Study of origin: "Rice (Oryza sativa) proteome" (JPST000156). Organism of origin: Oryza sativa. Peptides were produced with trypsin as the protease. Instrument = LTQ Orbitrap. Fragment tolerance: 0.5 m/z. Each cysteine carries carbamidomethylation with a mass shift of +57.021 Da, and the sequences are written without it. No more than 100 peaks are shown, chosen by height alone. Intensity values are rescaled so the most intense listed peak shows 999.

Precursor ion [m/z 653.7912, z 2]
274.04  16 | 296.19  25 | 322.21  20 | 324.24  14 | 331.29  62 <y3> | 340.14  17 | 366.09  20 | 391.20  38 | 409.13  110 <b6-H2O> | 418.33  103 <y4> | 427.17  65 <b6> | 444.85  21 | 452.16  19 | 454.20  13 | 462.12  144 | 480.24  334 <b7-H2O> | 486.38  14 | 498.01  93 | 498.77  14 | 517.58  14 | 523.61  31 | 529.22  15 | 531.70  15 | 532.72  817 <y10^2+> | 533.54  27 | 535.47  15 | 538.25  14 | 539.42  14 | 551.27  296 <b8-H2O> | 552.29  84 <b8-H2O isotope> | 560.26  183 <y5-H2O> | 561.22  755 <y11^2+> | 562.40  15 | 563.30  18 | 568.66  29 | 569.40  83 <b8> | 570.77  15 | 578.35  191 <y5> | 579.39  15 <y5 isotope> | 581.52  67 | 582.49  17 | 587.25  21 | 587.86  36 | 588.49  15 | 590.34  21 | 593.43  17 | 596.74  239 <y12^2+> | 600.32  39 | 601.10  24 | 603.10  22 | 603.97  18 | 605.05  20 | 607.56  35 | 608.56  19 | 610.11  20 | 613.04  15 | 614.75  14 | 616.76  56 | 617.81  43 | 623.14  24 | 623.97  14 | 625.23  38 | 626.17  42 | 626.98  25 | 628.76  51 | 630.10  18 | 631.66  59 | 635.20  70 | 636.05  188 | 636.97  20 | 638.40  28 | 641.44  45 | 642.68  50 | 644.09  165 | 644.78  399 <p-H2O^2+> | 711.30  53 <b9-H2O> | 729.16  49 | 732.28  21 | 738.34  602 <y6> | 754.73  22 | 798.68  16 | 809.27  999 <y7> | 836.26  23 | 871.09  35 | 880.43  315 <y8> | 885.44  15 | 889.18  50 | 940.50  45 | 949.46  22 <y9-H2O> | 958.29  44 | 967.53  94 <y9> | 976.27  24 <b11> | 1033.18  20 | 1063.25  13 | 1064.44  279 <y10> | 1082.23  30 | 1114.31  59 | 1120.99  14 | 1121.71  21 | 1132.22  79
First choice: GGAGPSAACCSGVR (prob. 0.99)
Mods: only the fixed ones; Chemical formula: C49H83N19O19S2; Calculated monoisotopic mass: 1305.5554 Da; Mass error: +9.5 ppm; Share of listed intensity explained: 70%; Bonds covered: 10 of 13; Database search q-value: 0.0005; Observed mass: 1305.568 Da; Order not shown by the fragments: G12-R14